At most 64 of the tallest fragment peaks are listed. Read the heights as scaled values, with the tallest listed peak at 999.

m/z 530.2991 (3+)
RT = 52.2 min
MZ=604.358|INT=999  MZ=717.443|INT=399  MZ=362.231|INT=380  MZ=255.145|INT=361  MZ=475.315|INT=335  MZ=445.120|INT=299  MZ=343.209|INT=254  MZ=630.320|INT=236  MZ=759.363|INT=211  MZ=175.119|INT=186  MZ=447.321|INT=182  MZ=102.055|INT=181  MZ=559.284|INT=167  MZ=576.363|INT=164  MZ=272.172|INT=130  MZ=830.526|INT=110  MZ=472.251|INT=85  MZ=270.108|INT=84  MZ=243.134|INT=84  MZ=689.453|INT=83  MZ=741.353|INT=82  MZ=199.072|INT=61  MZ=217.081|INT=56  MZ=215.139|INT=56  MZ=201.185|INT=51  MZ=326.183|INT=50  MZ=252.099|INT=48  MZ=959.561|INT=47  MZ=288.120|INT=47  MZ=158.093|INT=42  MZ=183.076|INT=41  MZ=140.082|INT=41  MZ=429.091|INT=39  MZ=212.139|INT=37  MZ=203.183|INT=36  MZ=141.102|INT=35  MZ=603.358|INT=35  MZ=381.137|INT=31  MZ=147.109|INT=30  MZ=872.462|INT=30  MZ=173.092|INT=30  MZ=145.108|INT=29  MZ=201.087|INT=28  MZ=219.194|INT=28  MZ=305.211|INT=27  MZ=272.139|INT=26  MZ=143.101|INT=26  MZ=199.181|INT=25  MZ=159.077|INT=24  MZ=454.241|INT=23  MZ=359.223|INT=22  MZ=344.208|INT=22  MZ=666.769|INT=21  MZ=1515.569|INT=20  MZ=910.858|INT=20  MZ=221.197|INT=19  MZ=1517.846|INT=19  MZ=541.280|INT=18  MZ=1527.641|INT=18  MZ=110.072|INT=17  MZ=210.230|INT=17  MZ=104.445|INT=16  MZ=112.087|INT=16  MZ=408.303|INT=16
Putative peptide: [iTRAQ8plex]-GLELLEASEAPR
P(correct): 99%
Precursor error: -1.3 ppm; Share of listed intensity explained: 84%; Backbone bonds with an ion: 11 of 11; Order taken from the database: none
Fragment ions: 102.055 -> imm(E), 112.087 -> imm(R-NH3), 158.093 -> y1-NH3, 159.077 -> internal AS, 173.092 -> internal EA-CO, 175.119 -> y1, 183.076 -> internal EA-H2O, 199.072 -> internal SE-H2O, 201.087 -> internal EA, 215.139 -> internal LE-CO, 217.081 -> internal SE, 243.134 -> internal LE, 255.145 -> y2-NH3, 270.108 -> internal EAS-H2O, 272.172 -> y2, 288.120 -> internal EAS, 305.211 -> tag ion, 326.183 -> y3-NH3, 343.209 -> y3, 344.208 -> y3+i, 362.231 -> b1, 447.321 -> a2, 454.241 -> y4-H2O, 472.251 -> y4, 475.315 -> b2, 541.280 -> y5-H2O, 559.284 -> y5, 576.363 -> a3, 604.358 -> b3, 630.320 -> y6, 689.453 -> a4, 717.443 -> b4, 741.353 -> y7-H2O, 759.363 -> y7, 830.526 -> b5, 872.462 -> y8, 959.561 -> b6

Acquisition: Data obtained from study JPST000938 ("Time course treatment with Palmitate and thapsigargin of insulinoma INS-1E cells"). Source organism: Rattus rattus. Experimental condition: material: INS-1E insulinoma cells; strain: INS-1E. Enzymatic digestion was performed using trypsin. The instrument was LTQ Orbitrap Velos, and the fragmentation method was HCD.